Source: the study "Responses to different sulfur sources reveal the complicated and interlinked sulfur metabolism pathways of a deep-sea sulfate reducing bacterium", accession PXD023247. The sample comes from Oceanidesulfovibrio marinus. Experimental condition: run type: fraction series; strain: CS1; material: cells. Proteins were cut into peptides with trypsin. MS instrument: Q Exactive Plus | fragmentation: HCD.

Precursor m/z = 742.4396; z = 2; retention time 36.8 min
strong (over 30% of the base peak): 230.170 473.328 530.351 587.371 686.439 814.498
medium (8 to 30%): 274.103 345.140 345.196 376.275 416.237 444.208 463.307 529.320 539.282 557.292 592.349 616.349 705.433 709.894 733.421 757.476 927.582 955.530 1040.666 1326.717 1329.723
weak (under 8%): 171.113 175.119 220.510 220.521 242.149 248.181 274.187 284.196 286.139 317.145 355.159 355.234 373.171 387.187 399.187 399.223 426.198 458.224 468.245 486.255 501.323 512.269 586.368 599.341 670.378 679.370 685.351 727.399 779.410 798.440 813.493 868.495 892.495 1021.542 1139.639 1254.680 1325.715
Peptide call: ASDAVLLGAVGGPK(tmt) - high, 99%
Modifications: a TMT 6/10/11-plex tag on K14 | Chemical formula: C63[13C]4H115N16[15N]O20 | Error: +2.5 ppm | Bonds covered: 11 of 13 | From protein: 3-isopropylmalate dehydrogenase (leuB, A0A6P1ZGP7) | Protein positions: 65-78 | Protein's organism: Oceanidesulfovibrio marinus | Residues the ladder does not order: A1-D3
Identified fragments:
171.113 → AV internal
230.170 → whole tag
242.149 → LGA internal
274.103 → b3
284.196 → AVL internal
286.139 → DAV internal
317.145 → a4
345.140 → b4
355.234 → LLGA internal
373.171 → SDAV internal
376.275 → y1
399.223 → DAVL internal
426.198 → b5-18
444.208 → b5
473.328 → y2
530.351 → y3
539.282 → b6-18
557.292 → b6
587.371 → y4
670.378 → b7
686.439 → y5
727.399 → b8
757.476 → y6
798.440 → b9
814.498 → y7
927.582 → y8
1040.666 → y9